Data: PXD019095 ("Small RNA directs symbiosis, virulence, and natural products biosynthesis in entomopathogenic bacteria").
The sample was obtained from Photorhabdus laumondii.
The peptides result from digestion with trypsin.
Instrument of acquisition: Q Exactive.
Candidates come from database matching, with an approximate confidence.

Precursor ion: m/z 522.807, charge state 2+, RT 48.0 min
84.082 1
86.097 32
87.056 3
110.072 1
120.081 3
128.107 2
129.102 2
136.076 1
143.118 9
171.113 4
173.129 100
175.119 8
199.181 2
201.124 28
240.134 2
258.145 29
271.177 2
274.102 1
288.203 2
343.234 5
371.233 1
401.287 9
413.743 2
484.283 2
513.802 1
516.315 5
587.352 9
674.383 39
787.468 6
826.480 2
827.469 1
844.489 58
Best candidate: SLGLSADILR
How sure: 99%
Theoretical neutral mass: 1043.5975 Da | Matched intensity: 96% | Backbone bonds with an ion: 8 of 9 | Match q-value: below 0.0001 | Protein: ATP-dependent RNA helicase RhlE (rhlE, A0A6L9JL54) | Location: 5-14 | Observed mass: 1043.599 Da
Ions assigned: immonium L/I at 86.097, internal-LG-28 at 143.118, internal-LG at 171.113, a2 at 173.129, y1 at 175.119, b2 at 201.124, b3-18 at 240.134, b3 at 258.145, y2-17 at 271.177, internal-SAD at 274.102, y2 at 288.203, a4 at 343.234, b4 at 371.233, y3 at 401.287, y8-18^2+ at 413.743, parent-18^2+ at 513.802, y4 at 516.315, y5 at 587.352, y6 at 674.383, y7 at 787.468, y8-18 at 826.480, y8-17 at 827.469, y8 at 844.489